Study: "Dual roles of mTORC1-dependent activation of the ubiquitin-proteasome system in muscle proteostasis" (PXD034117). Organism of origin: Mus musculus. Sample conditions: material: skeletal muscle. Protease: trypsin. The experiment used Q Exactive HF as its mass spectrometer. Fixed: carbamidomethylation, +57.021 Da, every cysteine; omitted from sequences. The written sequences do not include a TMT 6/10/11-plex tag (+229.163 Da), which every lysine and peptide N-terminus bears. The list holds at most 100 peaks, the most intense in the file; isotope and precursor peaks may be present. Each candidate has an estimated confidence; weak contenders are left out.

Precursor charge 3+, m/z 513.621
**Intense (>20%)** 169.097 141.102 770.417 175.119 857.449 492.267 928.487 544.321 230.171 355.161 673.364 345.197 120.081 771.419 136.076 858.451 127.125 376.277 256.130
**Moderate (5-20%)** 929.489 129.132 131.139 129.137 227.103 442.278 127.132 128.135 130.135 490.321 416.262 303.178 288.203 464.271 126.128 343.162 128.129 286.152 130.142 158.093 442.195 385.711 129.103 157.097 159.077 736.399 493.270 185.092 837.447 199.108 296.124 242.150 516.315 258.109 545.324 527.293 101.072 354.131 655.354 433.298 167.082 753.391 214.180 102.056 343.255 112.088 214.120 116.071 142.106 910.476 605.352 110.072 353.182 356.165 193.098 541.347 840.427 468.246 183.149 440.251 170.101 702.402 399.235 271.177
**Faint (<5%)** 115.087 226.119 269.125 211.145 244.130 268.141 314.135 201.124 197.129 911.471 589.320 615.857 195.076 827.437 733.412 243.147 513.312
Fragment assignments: y1 +R at 175.119; y2 +L at 288.203; y4 +VE at 516.315; y6 +GY at 736.399; y7 +T at 837.447; b1 +D at 345.197; b2 +F at 492.267; b3 +P at 589.320; b4 +L at 702.402; y1-NH3 at 158.093; y2-NH3 at 271.177; y3-H2O at 399.235; a2 at 464.271; imm E at 102.056; imm R-NH3 at 112.088; imm F at 120.081; imm Y at 136.076; intact tag at 230.171; reporter at 126.128; reporter at 127.125; reporter at 127.132; reporter at 128.129; reporter at 128.135; reporter at 129.132; reporter at 129.137; reporter at 130.135; reporter at 130.142; reporter at 131.139; b2 isotope at 493.270
Top candidate: DFPLTGYVELR
Confidence: near certain, 99%
Other possibilities: none found
Elemental formula: C69[13C]4H112N15[15N]O20
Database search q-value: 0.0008
From protein: NADH dehydrogenase [ubiquinone] iron-sulfur protein 3, mitochondrial (Ndufs3, Q9DCT2)
Position in protein: 200-210
Observed mass: 1537.841 Da
Order taken from the database: G6-Y7, V8-E9